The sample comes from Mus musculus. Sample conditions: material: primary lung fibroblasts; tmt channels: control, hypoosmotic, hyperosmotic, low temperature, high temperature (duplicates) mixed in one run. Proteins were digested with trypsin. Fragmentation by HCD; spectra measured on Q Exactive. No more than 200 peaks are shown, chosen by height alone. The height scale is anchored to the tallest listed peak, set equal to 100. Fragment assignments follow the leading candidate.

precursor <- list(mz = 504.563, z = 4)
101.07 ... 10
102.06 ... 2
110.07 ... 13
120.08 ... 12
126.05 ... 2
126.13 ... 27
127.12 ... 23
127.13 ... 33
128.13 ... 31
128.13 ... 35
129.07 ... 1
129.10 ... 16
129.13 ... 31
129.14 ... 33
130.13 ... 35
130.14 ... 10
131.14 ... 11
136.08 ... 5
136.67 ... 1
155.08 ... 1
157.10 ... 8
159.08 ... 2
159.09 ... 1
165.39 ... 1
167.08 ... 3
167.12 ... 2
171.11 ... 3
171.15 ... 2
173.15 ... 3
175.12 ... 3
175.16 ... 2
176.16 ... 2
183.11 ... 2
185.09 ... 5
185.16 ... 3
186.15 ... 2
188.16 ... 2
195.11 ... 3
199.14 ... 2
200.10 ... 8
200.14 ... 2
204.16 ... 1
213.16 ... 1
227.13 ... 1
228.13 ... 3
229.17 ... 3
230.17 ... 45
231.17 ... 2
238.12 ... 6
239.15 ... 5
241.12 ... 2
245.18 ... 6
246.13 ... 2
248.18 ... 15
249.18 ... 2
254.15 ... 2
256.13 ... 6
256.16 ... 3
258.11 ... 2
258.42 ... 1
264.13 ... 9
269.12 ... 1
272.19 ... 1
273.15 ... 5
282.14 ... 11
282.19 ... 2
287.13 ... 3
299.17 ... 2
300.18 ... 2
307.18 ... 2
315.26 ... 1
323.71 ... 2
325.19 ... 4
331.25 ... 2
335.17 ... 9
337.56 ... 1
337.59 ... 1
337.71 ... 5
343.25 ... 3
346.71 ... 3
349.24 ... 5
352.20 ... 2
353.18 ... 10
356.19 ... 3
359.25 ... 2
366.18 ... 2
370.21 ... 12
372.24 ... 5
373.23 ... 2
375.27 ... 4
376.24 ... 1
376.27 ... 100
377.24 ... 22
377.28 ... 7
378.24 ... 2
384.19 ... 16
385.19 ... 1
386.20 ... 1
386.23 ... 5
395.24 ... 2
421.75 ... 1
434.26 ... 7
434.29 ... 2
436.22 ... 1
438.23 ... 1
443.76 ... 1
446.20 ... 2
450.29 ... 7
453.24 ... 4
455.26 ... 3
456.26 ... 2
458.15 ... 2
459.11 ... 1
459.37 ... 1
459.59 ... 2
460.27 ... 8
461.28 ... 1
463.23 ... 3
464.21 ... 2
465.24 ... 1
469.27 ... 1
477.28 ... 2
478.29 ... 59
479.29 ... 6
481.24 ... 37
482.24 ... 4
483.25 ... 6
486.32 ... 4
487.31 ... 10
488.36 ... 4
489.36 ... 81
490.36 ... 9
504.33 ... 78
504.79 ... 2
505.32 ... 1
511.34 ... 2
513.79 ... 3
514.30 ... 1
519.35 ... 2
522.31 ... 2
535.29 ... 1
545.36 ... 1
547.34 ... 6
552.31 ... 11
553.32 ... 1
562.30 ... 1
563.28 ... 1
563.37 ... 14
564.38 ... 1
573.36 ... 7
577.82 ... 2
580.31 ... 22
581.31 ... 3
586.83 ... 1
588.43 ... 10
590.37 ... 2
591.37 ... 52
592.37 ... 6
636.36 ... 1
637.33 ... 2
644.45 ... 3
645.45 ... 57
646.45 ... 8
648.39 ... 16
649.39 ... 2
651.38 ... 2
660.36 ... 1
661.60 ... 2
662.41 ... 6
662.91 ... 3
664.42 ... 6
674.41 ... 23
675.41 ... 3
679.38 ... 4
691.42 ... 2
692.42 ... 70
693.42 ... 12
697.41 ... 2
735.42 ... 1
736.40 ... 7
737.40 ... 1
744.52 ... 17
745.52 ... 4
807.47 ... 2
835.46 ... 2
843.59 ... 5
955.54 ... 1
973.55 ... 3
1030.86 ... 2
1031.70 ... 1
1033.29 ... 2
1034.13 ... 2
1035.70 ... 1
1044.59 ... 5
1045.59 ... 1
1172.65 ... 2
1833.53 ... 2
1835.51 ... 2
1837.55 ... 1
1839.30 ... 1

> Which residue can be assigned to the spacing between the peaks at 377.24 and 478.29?
The interval measures 101.05 and matches threonine (T), residue mass 101.05.

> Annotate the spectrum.
101.07,imm. Q
120.08,imm. F
126.13,reporter ion
127.12,reporter ion
127.13,reporter ion
128.13,reporter ion
128.13,reporter ion
129.10,VG-CO internal
129.13,reporter ion
129.14,reporter ion
130.13,reporter ion
130.14,reporter ion
131.14,reporter ion
157.10,VG internal
159.08,SA internal
167.08,PS-H2O internal
167.12,PP-CO internal
171.15,VV-CO internal
185.09,PS internal
185.16,VL-CO internal
195.11,PP internal
199.14,VV internal
200.10,AQ internal
200.14,QV-CO internal
213.16,VL internal
228.13,QV internal
230.17,intact tag
231.17,intact tag isotope
238.12,PSA-H2O internal
245.18,y2^2+
256.13,PSA internal
256.16,VVG internal
264.13,PPS-H2O internal
269.12,SAQ-H2O internal
282.14,PPS internal
287.13,SAQ internal
299.17,AQV internal
349.24,a1
353.18,PPSA internal
359.25,y1-NH3
376.27,y1
377.24,b1
377.28,y1 isotope
378.24,b1 isotope
384.19,PSAQ internal
385.19,PSAQ internal isotope
386.20,SAQV internal
450.29,a2
460.27,b2-H2O
461.28,b2-H2O isotope
478.29,b2
479.29,b2 isotope
481.24,PPSAQ internal
482.24,PPSAQ internal isotope
483.25,PSAQV internal
486.32,y7^2+
489.36,y2
490.36,y2 isotope
563.37,a3
564.38,a3 isotope
573.36,b3-H2O
580.31,PPSAQV internal
581.31,PPSAQV internal isotope
588.43,y3
591.37,b3
592.37,b3 isotope
645.45,y4
646.45,y4 isotope
662.41,y11^2+
662.91,y11^2+ isotope
664.42,a4
674.41,b4-H2O
675.41,b4-H2O isotope
692.42,b4
693.42,b4 isotope
744.52,y5
745.52,y5 isotope
843.59,y6
955.54,b7-H2O
973.55,b7
1044.59,b8
1045.59,b8 isotope
1172.65,b9

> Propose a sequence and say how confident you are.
{"(+229.16)-FTITPPSAQVVGVLK(+229.16)": "99%"}